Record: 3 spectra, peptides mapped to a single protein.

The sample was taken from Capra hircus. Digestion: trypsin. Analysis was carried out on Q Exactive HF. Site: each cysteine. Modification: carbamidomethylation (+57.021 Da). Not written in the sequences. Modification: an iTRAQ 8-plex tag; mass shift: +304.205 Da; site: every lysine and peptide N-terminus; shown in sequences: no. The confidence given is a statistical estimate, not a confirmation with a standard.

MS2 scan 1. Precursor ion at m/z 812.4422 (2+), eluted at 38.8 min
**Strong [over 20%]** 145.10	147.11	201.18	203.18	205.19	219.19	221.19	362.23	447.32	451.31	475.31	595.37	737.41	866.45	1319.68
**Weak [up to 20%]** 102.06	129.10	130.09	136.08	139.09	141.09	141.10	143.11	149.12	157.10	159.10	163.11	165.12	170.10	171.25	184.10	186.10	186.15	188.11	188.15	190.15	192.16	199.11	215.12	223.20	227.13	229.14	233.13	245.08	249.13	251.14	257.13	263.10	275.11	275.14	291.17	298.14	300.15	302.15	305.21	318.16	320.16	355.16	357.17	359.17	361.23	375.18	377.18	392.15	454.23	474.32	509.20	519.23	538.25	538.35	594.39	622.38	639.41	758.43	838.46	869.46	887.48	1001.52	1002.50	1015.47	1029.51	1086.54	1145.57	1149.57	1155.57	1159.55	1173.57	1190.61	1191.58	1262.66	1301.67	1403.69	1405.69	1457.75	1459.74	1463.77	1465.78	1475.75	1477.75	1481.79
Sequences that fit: {"GLFDEYGSK": 0.99}
Fragment assignments: 451.31 -> y1, 538.35 -> y2, 595.37 -> y3, 758.43 -> y4, 887.48 -> y5, 1002.50 -> y6, 1149.57 -> y7, 1262.66 -> y8, 362.23 -> b1, 475.31 -> b2, 622.38 -> b3, 737.41 -> b4, 866.45 -> b5, 1029.51 -> b6, 1086.54 -> b7, 1173.57 -> b8, 869.46 -> y5-H2O, 1155.57 -> b8-H2O, 447.32 -> a2, 594.39 -> a3, 1001.52 -> a6, 1145.57 -> a8, 245.08 -> int(DE), 263.10 -> int(FD), 392.15 -> int(FDE), 102.06 -> E immonium, 136.08 -> Y immonium, 305.21 -> tag ion

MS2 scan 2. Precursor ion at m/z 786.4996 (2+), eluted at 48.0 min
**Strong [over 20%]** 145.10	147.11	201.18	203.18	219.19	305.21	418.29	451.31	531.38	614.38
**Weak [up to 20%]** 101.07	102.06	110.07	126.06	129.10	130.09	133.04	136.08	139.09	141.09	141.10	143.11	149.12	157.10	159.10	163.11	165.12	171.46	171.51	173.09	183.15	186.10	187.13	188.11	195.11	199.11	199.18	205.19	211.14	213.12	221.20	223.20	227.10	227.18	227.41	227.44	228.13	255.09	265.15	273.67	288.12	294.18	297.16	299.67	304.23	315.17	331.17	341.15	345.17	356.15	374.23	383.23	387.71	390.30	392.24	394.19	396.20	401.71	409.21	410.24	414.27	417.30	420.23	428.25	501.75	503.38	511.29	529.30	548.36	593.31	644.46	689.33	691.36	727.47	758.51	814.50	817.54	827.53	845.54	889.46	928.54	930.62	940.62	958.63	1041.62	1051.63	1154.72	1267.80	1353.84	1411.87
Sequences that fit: {"LIINSLYK": 0.99}
Fragment assignments: 451.31 -> y1, 614.38 -> y2, 727.47 -> y3, 814.50 -> y4, 928.54 -> y5, 1041.62 -> y6, 1154.72 -> y7, 418.29 -> b1, 531.38 -> b2, 644.46 -> b3, 758.51 -> b4, 845.54 -> b5, 958.63 -> b6, 827.53 -> b5-H2O, 940.62 -> b6-H2O, 390.30 -> a1, 503.38 -> a2, 817.54 -> a5, 930.62 -> a6, 297.16 -> int(INS-H2O), 315.17 -> int(INS), 136.08 -> Y immonium, 305.21 -> tag ion

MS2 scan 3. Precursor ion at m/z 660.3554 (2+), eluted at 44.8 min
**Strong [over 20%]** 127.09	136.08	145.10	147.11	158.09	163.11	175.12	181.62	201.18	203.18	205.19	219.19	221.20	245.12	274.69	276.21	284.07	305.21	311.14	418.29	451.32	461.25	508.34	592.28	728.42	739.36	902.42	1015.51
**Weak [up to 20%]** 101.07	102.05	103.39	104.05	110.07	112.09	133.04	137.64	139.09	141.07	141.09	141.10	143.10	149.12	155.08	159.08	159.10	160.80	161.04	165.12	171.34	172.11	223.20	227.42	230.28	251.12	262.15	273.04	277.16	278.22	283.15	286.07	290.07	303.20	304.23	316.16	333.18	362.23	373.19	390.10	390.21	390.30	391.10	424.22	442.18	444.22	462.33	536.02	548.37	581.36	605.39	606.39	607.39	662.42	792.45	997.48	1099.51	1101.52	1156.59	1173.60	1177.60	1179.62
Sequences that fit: {"IYFMAGASR": 0.99}
Fragment assignments: 175.12 -> y1, 262.15 -> y2, 333.18 -> y3, 390.21 -> y4, 461.25 -> y5, 592.28 -> y6, 739.36 -> y7, 902.42 -> y8, 418.29 -> b1, 581.36 -> b2, 728.42 -> b3, 158.09 -> y1-NH3, 245.12 -> y2-NH3, 316.16 -> y3-NH3, 373.19 -> y4-NH3, 444.22 -> y5-NH3, 390.30 -> a1, 442.18 -> int(YFM), 104.05 -> M immonium, 112.09 -> R-NH3 immonium, 136.08 -> Y immonium, 305.21 -> tag ion

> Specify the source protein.
Endoplasmin (HSP90B1, A0A452E1J7).

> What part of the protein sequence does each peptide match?
LIINSLYK (88-95), GLFDEYGSK (396-404), IYFMAGASR (538-546).

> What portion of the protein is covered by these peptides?
Out of 836 residues, 26; that is 3%.